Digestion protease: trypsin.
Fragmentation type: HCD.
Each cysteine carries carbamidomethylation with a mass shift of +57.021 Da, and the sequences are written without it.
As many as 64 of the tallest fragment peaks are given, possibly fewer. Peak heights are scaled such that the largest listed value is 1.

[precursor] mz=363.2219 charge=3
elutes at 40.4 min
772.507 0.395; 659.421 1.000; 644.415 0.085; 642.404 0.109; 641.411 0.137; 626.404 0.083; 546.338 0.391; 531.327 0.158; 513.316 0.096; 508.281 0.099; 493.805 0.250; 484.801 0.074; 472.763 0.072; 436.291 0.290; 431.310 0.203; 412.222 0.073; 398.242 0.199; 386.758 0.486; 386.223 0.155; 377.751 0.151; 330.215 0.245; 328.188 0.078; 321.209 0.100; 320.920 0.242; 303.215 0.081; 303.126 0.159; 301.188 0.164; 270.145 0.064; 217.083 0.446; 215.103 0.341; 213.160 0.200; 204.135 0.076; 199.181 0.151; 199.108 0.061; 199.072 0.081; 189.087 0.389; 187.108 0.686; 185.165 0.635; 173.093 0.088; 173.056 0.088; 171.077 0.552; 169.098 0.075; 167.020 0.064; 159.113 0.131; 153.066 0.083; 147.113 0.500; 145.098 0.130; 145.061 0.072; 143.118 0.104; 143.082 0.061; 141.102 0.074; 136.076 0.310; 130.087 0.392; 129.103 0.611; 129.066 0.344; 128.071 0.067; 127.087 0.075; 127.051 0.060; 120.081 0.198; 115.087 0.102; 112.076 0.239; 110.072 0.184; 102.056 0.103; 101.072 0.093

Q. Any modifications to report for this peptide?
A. Negative.

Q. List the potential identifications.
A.
1. TDVILDRKK (confidence 99%)

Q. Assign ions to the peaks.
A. 147.11: y1, 431.31: y3, 546.34: y4, 659.42: y5, 330.22: y5^2+, 772.51: y6, 386.76: y6^2+, 436.29: y7^2+, 493.81: y8^2+, 217.08: b2, 129.10: y1-H2O, 130.09: y1-NH3, 641.41: y5-H2O, 321.21: y5-H2O^2+, 377.75: y6-H2O^2+, 484.80: y8-H2O^2+, 199.07: b2-H2O, 189.09: a2, 185.17: VI-CO internal, 187.11: DV-CO internal, 213.16: VI internal, 215.10: DV internal, 328.19: DVI internal, 513.32: LDRK internal

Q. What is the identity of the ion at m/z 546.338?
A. The m/z 546.338 peak is y4, meaning the last 4 residues (DRKK), charge 1+.

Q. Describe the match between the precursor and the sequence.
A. theoretical_mz=363.2205; error=+3.8 ppm.

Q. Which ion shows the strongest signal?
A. m/z 659.421 is due to y5, that is, the last 5 residues (LDRKK), charge 1+.

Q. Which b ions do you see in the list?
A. b2.